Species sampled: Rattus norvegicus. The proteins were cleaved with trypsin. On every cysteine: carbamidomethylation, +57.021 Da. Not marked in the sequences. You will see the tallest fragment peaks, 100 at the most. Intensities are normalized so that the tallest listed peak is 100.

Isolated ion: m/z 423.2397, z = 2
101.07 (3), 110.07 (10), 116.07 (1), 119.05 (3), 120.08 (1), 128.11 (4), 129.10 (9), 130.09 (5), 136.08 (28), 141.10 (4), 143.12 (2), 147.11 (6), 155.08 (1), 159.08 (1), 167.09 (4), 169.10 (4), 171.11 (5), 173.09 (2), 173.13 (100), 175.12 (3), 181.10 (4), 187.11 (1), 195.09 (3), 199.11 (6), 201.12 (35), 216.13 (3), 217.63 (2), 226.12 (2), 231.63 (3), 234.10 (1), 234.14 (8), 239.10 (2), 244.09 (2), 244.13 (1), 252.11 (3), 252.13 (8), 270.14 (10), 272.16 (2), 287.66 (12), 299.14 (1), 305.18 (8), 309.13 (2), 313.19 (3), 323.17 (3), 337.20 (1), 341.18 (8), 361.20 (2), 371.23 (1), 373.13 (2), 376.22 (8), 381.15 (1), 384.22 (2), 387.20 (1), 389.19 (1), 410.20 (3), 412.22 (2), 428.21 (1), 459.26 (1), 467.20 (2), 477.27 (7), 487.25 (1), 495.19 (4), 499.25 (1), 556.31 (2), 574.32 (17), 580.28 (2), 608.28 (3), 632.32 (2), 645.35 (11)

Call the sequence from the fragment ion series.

The precursor appears at m/z 423.2397 with charge 2+; its neutral mass is 844.465 Da.

Reading the y ions from the C-terminus, with water plus a proton (19.018) as the start:
y1 147.11: +128.09 = K
y2 234.14: +87.03 = S
y3 305.18: +71.04 = A
y4 376.22: +71.04 = A
y5 477.27: +101.05 = T
y6 574.32: +97.05 = P
y7 645.35: +71.03 = A
MH+ - last y ion: 200.12 = a gap consistent with L/I + S, or T + V

Start at 1.007 (a proton) and follow the b series from the N-terminus:
b2 201.12: +200.11 = a gap consistent with L/I + S, or T + V
b3 272.16: +71.04 = A

Reading, N- to C-terminus: (200.11 Da)APTAASK (unresolved stretches are given as masses).

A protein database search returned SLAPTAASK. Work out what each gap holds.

200.11: SL, 200.116 by calculation
Peptide mass: 844.465 Da (calculated).

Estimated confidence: 0.99
Peak labels: 147.11 [y1], 234.14 [y2], 305.18 [y3], 376.22 [y4], 477.27 [y5], 574.32 [y6], 287.66 [y6++], 645.35 [y7], 201.12 [b2], 272.16 [b3], 129.10 [y1-H2O], 130.09 [y1-NH3], 216.13 [y2-H2O], 459.26 [y5-H2O], 556.31 [y6-H2O], 173.13 [a2], 141.10 [int AP-CO], 155.08 [int TA-H2O], 159.08 [int AS], 169.10 [int AP], 171.11 [int PT-CO], 173.09 [int TA], 181.10 [int PT-H2O], 199.11 [int PT], 226.12 [int TAA-H2O], 244.13 [int TAA], 252.13 [int APT-H2O], 270.14 [int APT], 341.18 [int APTA], 428.21 [int PTAAS]